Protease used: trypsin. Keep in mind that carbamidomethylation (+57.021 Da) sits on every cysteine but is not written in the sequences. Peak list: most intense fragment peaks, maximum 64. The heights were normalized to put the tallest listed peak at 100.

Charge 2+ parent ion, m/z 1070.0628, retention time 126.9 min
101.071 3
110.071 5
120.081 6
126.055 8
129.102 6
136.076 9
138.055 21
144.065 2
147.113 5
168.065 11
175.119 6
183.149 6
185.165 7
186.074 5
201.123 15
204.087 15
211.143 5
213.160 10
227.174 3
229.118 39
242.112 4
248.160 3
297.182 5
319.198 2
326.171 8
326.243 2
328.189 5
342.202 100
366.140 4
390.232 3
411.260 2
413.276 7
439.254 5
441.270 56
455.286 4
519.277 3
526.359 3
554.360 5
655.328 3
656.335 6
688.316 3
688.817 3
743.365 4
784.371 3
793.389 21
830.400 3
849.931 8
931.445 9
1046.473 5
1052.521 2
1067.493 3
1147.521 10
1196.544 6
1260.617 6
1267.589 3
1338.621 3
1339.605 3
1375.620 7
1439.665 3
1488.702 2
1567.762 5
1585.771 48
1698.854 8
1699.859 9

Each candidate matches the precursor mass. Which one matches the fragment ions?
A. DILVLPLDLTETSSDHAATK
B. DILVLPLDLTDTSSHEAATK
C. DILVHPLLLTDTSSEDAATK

Option B.

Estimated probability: 99%
Fragment assignments: y1 = 147.113 | y2 = 248.160 | y3 = 319.198 | y4 = 390.232 | y5 = 519.277 | y6 = 656.335 | y7 = 743.365 | y8 = 830.400 | y9 = 931.445 | y10 = 1046.473 | y11 = 1147.521 | y13 = 1375.620 | y13(2+) = 688.316 | y15 = 1585.771 | y15(2+) = 793.389 | y16 = 1698.854 | y16(2+) = 849.931 | b2 = 229.118 | b3 = 342.202 | b4 = 441.270 | b5 = 554.360 | y1-H2O = 129.102 | y15-H2O = 1567.762 | a2 = 201.123 | a4 = 413.276 | a5 = 526.359 | internal LP-CO = 183.149 | internal LV-CO = 185.165 | internal LP = 211.143 | internal LV = 213.160 | internal IL = 227.174 | internal PLD = 326.171 | internal ILV = 326.243 | internal LPLD = 439.254 | internal PLDLTD = 655.328 | immonium H = 110.071 | y13(2+) iso1 = 688.817 | y16 iso1 = 1699.859